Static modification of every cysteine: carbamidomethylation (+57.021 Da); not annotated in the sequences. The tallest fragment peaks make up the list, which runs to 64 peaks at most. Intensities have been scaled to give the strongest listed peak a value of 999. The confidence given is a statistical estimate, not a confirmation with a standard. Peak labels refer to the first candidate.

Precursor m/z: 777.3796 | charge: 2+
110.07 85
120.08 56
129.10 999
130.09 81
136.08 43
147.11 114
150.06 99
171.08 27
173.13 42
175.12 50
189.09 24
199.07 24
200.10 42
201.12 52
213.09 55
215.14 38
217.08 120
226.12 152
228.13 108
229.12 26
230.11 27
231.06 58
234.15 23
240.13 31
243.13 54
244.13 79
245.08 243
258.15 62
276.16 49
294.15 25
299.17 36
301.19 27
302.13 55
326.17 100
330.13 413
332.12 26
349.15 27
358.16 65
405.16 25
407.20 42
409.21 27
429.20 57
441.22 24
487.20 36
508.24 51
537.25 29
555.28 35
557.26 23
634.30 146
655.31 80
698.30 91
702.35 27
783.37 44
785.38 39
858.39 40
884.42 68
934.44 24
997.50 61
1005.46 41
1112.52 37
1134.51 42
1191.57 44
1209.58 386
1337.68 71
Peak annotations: 147.11 -> y1 +K | 276.16 -> y2 +E | 407.20 -> y3 +M | 508.24 -> y4 +T | 655.31 -> y5 +F | 783.37 -> y6 +Q | 884.42 -> y7 +T | 997.50 -> y8 +L | 1112.52 -> y9 +D | 1209.58 -> y10 +P | 1337.68 -> y11 +K | 217.08 -> b2 +TD | 129.10 -> y1-18 | 130.09 -> y1-17 | 258.15 -> y2-18 | 1191.57 -> y10-18 | 199.07 -> b2-18 | 441.22 -> b8-18^2 | 189.09 -> a2 | 555.28 -> PDLTQ internal | 702.35 -> PDLTQF internal | 120.08 -> immonium F
Putative peptide: TDKPDLTQFTMEK (prob. 0.99)
Modifications: none
Elemental formula: C67H108N16O24S
Share of listed intensity explained: 48%
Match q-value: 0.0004
Organism: Spodoptera frugiperda
Order taken from the database: T1-D2

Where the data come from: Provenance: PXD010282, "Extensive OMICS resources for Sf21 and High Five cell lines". Species listed for the study: Spodoptera frugiperda and Trichoplusia ni. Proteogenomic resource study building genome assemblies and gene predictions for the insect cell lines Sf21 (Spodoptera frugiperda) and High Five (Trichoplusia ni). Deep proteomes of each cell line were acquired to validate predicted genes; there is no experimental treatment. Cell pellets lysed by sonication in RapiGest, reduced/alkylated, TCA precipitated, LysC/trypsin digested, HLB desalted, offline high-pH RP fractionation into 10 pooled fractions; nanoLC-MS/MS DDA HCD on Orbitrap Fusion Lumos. Recorded for this sample: strain: Sf21; material: cells; extract: tryptic peptides, high pH reversed-phase prefractionated; method: MaxQuant Andromeda peak list, HCD FTMS. Peptides were produced with trypsin as the protease. Fragment peaks have been charge-reduced to 1+ wherever their charge could be determined.